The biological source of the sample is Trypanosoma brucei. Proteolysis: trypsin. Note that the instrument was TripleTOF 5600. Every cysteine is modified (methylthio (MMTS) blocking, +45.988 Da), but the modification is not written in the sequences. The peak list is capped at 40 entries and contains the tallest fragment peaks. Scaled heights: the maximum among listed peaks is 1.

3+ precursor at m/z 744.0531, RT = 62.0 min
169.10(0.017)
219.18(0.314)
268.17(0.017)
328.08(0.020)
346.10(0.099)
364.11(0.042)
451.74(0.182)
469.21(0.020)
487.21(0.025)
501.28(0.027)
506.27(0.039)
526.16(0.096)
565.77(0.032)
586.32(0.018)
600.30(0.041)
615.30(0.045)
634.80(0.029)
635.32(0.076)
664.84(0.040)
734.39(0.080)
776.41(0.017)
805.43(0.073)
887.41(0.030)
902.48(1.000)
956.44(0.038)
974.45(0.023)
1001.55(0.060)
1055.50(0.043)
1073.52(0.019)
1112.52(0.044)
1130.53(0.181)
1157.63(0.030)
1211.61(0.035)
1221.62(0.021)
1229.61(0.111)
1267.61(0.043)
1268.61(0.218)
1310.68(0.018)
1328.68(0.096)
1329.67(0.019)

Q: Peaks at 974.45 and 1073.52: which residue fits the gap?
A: The gap equals 99.07 and corresponds to valine (V), which has a residue mass of 99.07.

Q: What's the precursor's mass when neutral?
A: With 1.00728 as the proton mass, (m/z − 1.00728) × 3 = 2229.137 Da.

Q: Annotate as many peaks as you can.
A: 506.27 y4, 635.32 y5, 734.39 y6, 805.43 y7, 902.48 y8, 451.74 y8^2+, 1001.55 y9, 501.28 y9^2+, 1157.63 y11, 487.21 b6, 600.30 b7, 887.41 b10, 974.45 b11, 1073.52 b12, 1130.53 b13, 1229.61 b14, 1328.68 b15, 469.21 b6-H2O, 956.44 b11-H2O, 1055.50 b12-H2O, 1112.52 b13-H2O, 1211.61 b14-H2O, 1310.68 b15-H2O, 169.10 PA internal, 268.17 VPA internal, 1329.67 b15 isotope

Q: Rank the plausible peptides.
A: SGDGGLLSEASVGVVPAVESMLR [confident, 99%]

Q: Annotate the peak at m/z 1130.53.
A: The identity of the m/z 1130.53 peak is b13: the first 13 residues (SGDGGLLSEASVG), charge 1+.

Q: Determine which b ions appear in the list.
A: b6, b7, b10, b11, b12, b13, b14 and b15.